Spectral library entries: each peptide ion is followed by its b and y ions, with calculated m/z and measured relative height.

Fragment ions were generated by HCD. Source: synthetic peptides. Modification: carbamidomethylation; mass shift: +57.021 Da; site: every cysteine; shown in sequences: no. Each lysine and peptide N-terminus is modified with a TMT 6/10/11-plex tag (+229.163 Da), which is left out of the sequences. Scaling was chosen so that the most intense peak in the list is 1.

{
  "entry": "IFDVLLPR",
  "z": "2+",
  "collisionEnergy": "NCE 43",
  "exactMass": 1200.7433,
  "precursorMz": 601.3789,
  "mass": [175.119,272.172,343.254,385.256,490.323,498.340,597.408,605.350,704.418,712.435,817.502,859.504,930.586],
  "ab": [0.23,0.37,0.25,0.08,0.07,0.07,0.61,1.00,0.52,0.05,0.29,0.12,0.04],
  "ann": ["y1+","y2+","b1+","y3+","b2+","y4+","y5+","b3+","b4+","y6+","b5+","y7+","b6+"]
}

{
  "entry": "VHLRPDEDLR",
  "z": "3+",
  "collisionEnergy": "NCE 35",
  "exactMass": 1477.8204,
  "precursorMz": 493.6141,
  "mass": [175.119,233.652,288.203,329.239,368.245,372.680,403.230,466.298,474.285,507.272,532.273,538.806,575.802,579.382,596.320,647.299,652.862,744.352],
  "ab": [0.17,0.02,0.88,0.06,0.08,0.03,0.01,0.11,0.22,0.01,0.06,0.06,0.03,0.03,1.00,0.02,0.04,0.12],
  "ann": ["y1+","b2++","y2+","b1+","b4++","y6++","y3+","b2+","b6++","y8++","y4+","b7++","y9++","b3+","b8++","y5+","b9++","y6+"]
}

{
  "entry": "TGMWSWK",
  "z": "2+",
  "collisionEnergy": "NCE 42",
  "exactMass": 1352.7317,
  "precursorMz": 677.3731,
  "mass": [331.218,376.276,388.239,519.280,562.355,649.387,705.359,792.391,835.466,966.507,978.471,1023.528],
  "ab": [0.42,0.95,0.79,1.00,0.53,0.61,0.40,0.39,0.24,0.06,0.06,0.10],
  "ann": ["b1+","y1+","b2+","b3+","y2+","y3+","b4+","b5+","y4+","y5+","b6+","y6+"]
}

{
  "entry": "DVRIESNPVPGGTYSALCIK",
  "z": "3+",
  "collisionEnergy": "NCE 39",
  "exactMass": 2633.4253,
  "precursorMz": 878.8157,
  "mass": [300.687,325.199,345.197,357.229,376.276,421.750,444.266,465.266,489.360,522.288,570.814,600.367,620.348,649.390,725.896,762.474,776.420,796.439,833.512,842.493,920.544,929.525,1043.568,1083.607,1140.621,1184.655,1239.689,1241.676,1298.698,1395.750],
  "ab": [0.27,0.01,0.49,0.03,0.82,0.23,0.11,0.19,0.32,0.98,1.00,0.06,0.15,0.36,0.02,0.16,0.01,0.07,0.08,0.05,0.09,0.04,0.24,0.03,0.03,0.01,0.05,0.02,0.02,0.07],
  "ann": ["b3++","y3++","b1+","b4++","y1+","b5++","b2+","b6++","y2+","b7++","b8++","b3+","b9++","y3+","b12++","y4+","b13++","y13++","y5+","b5+","y6+","b6+","b7+","y7+","b8+","y8+","b9+","y9+","y10+","y11+"]
}

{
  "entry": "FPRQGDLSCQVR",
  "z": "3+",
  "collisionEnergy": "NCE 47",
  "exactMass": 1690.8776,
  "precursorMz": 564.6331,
  "mass": [175.119,274.187,315.700,377.239,402.246,465.753,474.291,522.295,562.277,565.811,630.393,645.827,649.309,658.330,762.393,877.420,930.500,934.441,1062.500],
  "ab": [0.79,0.11,0.14,1.00,0.09,0.74,0.03,0.10,0.12,0.12,0.06,0.03,0.23,0.04,0.26,0.05,0.04,0.09,0.06],
  "ann": ["y1+","y2+","b3++","b1+","y3+","b6++","b2+","b7++","y4+","b8++","b3+","b9++","y5+","y11++","y6+","y7+","b6+","y8+","y9+"]
}

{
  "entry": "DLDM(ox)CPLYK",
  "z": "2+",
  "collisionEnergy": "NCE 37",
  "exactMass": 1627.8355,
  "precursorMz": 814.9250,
  "mass": [345.197,376.276,458.281,539.339,573.308,652.423,720.344,749.476,880.374,909.507,1056.542,1090.511,1171.569,1253.574],
  "ab": [0.72,0.51,0.28,0.40,1.00,0.07,0.05,0.80,0.06,0.15,0.02,0.03,0.01,0.02],
  "ann": ["b1+","y1+","b2+","y2+","b3+","y3+","b4+","y4+","b5+","y5+","y6+","b7+","y7+","b8+"]
}

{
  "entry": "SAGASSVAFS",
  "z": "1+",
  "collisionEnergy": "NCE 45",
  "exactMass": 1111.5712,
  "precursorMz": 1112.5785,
  "mass": [317.202,388.239,445.261,516.298,603.330,690.362,789.430],
  "ab": [0.89,0.59,1.00,0.70,0.57,0.25,0.03],
  "ann": ["b1+","b2+","b3+","b4+","b5+","b6+","b7+"]
}

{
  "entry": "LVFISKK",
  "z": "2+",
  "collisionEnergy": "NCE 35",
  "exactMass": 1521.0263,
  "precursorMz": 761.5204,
  "mass": [343.254,376.276,442.323,467.328,540.863,573.886,589.391,590.397,702.475,733.534,789.507,820.566,933.650,1080.718,1146.765,1179.786],
  "ab": [0.92,1.00,0.81,0.07,0.11,0.12,0.57,0.36,0.35,0.22,0.11,0.72,0.40,0.92,0.12,0.75],
  "ann": ["b1+","y1+","b2+","y4++","y5++","b6++","b3+","y6++","b4+","y2+","b5+","y3+","y4+","y5+","b6+","y6+"]
}

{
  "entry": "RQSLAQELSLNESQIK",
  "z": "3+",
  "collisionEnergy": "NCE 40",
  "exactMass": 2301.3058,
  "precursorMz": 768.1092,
  "mass": [301.185,357.727,376.276,386.271,393.245,457.274,489.360,521.796,578.338,617.418,621.854,678.396,704.450,714.446,735.417,785.483,799.939,833.493,913.542,947.536,1042.584,1060.620,1147.652,1155.668,1242.700,1260.736,1355.784],
  "ab": [0.06,0.06,0.87,0.10,0.10,0.41,0.49,1.00,0.32,0.18,0.32,0.05,0.37,0.09,0.10,0.15,0.04,0.14,0.16,0.19,0.32,0.05,0.06,0.05,0.07,0.02,0.01],
  "ann": ["b3++","b4++","y1+","b1+","b5++","b6++","y2+","b7++","b8++","y3+","b9++","b10++","y4+","b4+","b11++","b5+","b12++","y5+","b6+","y6+","b7+","y7+","y8+","b8+","b9+","y9+","b10+"]
}

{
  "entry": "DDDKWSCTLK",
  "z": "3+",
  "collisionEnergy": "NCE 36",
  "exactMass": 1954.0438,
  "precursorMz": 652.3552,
  "mass": [345.197,376.276,460.224,466.758,489.360,559.798,575.251,590.407,603.314,683.329,690.907,733.853,748.421,750.438,790.395,805.934,837.470,932.509,1023.549,1118.588,1205.620,1365.651,1466.699,1579.783],
  "ab": [0.23,0.49,0.46,0.22,0.24,0.24,0.92,0.22,0.19,0.18,1.00,0.22,0.42,0.25,0.17,0.25,0.40,0.05,0.22,0.03,0.03,0.01,0.01,0.02],
  "ann": ["b1+","y1+","b2+","b4++","y2+","b5++","b3+","y3+","b6++","b7++","y7++","b8++","y8++","y4+","b9++","y9++","y5+","b4+","y6+","b5+","b6+","b7+","b8+","b9+"]
}

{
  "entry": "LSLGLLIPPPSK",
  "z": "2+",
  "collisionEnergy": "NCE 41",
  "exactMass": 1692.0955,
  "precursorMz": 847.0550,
  "mass": [343.254,376.276,430.286,463.308,543.370,560.361,600.392,657.413,713.476,754.466,826.560,867.550,939.644],
  "ab": [0.23,0.15,0.30,0.07,0.17,0.51,0.67,1.00,0.96,0.92,0.71,0.03,0.15],
  "ann": ["b1+","y1+","b2+","y2+","b3+","y3+","b4+","y4+","b5+","y5+","b6+","y6+","b7+"]
}

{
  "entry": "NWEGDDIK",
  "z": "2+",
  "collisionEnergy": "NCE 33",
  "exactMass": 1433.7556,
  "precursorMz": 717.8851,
  "mass": [344.213,376.276,489.360,530.292,604.387,659.335,716.357,719.414,776.435,831.383,905.478,946.410,1059.495,1091.557],
  "ab": [0.52,0.41,1.00,0.21,0.48,0.38,0.06,0.06,0.39,0.43,0.21,0.84,0.15,0.24],
  "ann": ["b1+","y1+","y2+","b2+","y3+","b3+","b4+","y4+","y5+","b5+","y6+","b6+","b7+","y7+"]
}

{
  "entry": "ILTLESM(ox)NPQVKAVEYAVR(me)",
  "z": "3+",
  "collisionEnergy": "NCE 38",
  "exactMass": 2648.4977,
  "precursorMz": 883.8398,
  "mass": [189.135,288.203,343.254,359.240,456.338,522.303,557.386,589.858,639.393,651.346,670.470,703.422,750.414,751.948,799.513,808.970,821.452,886.545,915.034,926.003,950.553,1033.580,1064.608,1146.140,1147.623,1154.133,1178.709,1277.778,1405.836,1502.889,1616.932],
  "ab": [0.92,0.04,0.98,0.09,0.60,0.31,0.50,0.16,0.16,0.16,0.38,0.04,0.15,1.00,0.51,0.25,0.33,0.26,0.06,0.04,0.06,0.08,0.04,0.04,0.13,0.06,0.29,0.10,0.04,0.16,0.03],
  "ann": ["y1+","y2+","b1+","y3+","b2+","y4+","b3+","y8++","y9++","y5+","b4+","y10++","y6+","y11++","b5+","y12++","y7+","b6+","b12++","y14++","b13++","b7+","b15++","b16++","b8+","y18++","y8+","y9+","y10+","y11+","y12+"]
}